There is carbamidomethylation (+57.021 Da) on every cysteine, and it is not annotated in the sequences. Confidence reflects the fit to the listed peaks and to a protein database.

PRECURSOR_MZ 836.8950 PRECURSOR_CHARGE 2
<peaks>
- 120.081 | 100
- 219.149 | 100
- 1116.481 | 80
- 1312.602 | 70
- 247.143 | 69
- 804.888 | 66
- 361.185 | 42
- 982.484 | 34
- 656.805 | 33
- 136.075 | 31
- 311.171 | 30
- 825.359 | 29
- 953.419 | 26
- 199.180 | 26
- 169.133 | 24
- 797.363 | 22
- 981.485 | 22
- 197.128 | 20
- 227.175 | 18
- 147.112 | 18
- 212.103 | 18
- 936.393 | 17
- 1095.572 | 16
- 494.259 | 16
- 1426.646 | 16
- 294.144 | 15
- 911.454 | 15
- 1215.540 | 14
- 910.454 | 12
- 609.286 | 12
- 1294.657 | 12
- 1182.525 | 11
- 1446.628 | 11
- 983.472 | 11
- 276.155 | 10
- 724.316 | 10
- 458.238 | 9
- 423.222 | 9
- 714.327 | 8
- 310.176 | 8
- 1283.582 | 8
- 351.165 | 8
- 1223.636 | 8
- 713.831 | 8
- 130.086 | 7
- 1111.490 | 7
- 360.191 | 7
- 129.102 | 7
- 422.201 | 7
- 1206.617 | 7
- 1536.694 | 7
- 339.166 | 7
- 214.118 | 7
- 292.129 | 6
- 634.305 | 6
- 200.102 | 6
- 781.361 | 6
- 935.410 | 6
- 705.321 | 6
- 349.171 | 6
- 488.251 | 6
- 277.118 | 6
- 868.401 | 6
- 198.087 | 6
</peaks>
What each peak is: Imm-F (120.081); y(1)-H2O (129.102); y(1)-NH3 (130.086); Imm-Y (136.075); y(1) (147.112); int PV-CO (169.133); int PV (197.128); int NP (212.103); int VN (214.118); a(2) (219.149); b(2) (247.143); y(2) (276.155); int FE (277.118); int YQ (292.129); int VNP (311.171); int PVY (360.191); b(3) (361.185); y(3) (423.222); b(4) (458.238); int PVYQ (488.251); y(4) (494.259); y(5) (609.286); y(11)²⁺ (656.805); y(12)²⁺ (713.831); y(12)²⁺+i (714.327); y(6) (724.316); y(7) (825.359); y(8)-H2O (935.410); y(8)-NH3 (936.393); y(8) (953.419); y(9) (1116.481); y(10) (1215.540); y(11) (1312.602); y(12) (1426.646)
Ranking:
1. FVNPVYQTDDAFEK (very strong)
Modifications: none | Monoisotopic mass: 1671.7781 Da | Matched intensity: 68% | Backbone bonds with an ion: 12 of 13 | Protein match: Glycosyltransferase (AXG93_1593s1740, A0A176WP07) | Residues the ladder does not order: F1-V2

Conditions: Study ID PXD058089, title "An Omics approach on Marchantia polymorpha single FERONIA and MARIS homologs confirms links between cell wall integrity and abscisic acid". Species: Marchantia polymorpha. Conditions of this sample: run type: fraction series; material: thallus with rhizoids; pooled conditions: Tak-1, Tak-2, Mpfer-1, Mpmri-1; extract: strong cation exchange fractionation; fraction: SCX fraction 5. The sample was digested using trypsin. Setup: Q Exactive Plus, HCD.